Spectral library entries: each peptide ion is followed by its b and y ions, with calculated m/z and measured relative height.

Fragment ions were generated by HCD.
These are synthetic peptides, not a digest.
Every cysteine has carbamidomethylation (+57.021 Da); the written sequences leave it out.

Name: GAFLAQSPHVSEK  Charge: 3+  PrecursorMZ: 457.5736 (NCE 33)
129.066	39	b2
147.113	47	y1
276.134	53	b3
300.161	19	y5 2+
348.687	14	y6 2+
363.187	45	y3
389.218	3	b4
392.203	24	y7 2+
455.233	5	b9 2+
456.233	30	y8 2+
460.255	5	b5
462.256	34	y4
491.751	93	y9 2+
548.293	35	y10 2+
599.315	32	y5
621.828	8	y11 2+
696.367	100	y6
783.400	99	y7
911.458	20	y8
982.495	34	y9

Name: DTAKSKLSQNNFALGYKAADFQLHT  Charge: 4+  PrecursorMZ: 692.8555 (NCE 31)
120.066	7	y1
217.082	38	b2
257.124	100	y2
288.119	4	b3
370.208	20	y3
372.716	4	b7 2+
416.214	8	b4
451.722	3	y8 2+
455.238	1	y12 3+
469.241	2	b13 3+
480.261	9	b9 2+
498.267	9	y4
503.246	8	b5
515.769	25	y9 2+
537.283	8	b10 2+
580.297	3	b16 3+
594.304	18	b11 2+
597.301	8	y10 2+
625.812	21	y11 2+
631.341	8	b6
645.336	34	y5
646.674	27	b18 3+
667.839	35	b12 2+
670.353	15	b19 3+
675.666	2	y18 3+
682.354	31	y12 2+
703.357	32	b13 2+
708.695	17	b20 3+
713.360	4	y19 3+
717.872	40	y13 2+
744.425	9	b7
757.718	6	b21 3+
759.899	13	b14 2+
760.362	30	y6
785.069	17	y21 3+
788.410	22	b15 2+
791.407	28	y14 2+
800.405	18	b22 3+
827.768	10	y22 3+
831.400	36	y7
838.099	7	b23 3+
848.428	14	y15 2+
851.447	18	y23 3+
869.942	15	b16 2+
902.437	54	y8
905.450	14	y16 2+
933.989	3	b17 2+
959.516	3	b9
969.479	3	y17 2+
1005.026	3	b19 2+
1012.995	5	y18 2+
1030.532	8	y9
1062.540	3	b20 2+
1069.537	2	y19 2+
1073.559	3	b10
1136.074	5	b21 2+
1193.595	2	y10
1200.103	11	b22 2+
1250.616	5	y11

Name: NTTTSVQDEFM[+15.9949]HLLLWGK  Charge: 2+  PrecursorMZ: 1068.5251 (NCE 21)
204.134	68	y2
216.098	24	b2
390.214	100	y3
418.193	25	b4
503.298	61	y4
616.382	40	y5
859.932	39	y14 2+
866.525	24	y7
873.922	23	b15 2+
910.456	52	y15 2+
960.980	40	y16 2+
966.962	38	b16 2+
976.422	28	b9
995.472	31	b17 2+
1289.671	28	y10
1404.698	55	y11
1520.669	39	b13
1532.757	54	y12
1633.753	40	b14
1746.837	64	b15

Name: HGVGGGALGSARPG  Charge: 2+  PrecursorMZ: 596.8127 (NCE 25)
173.092	12	y2
195.088	100	b2
294.156	72	b3
329.188	3	y7 2+
329.193	3	y3
351.178	14	b4
400.230	4	y4
408.199	9	b5
450.238	4	y11 2+
465.220	6	b6
487.262	5	y5
510.770	66	b12 2+
528.283	17	y13 2+
536.258	11	b7
544.284	29	y6
559.297	8	b13 2+
649.342	16	b8
657.368	15	y7
706.363	3	b9
728.405	5	y8
785.426	11	y9
793.395	3	b10
842.448	15	y10
899.469	96	y11
998.538	70	y12
1055.559	70	y13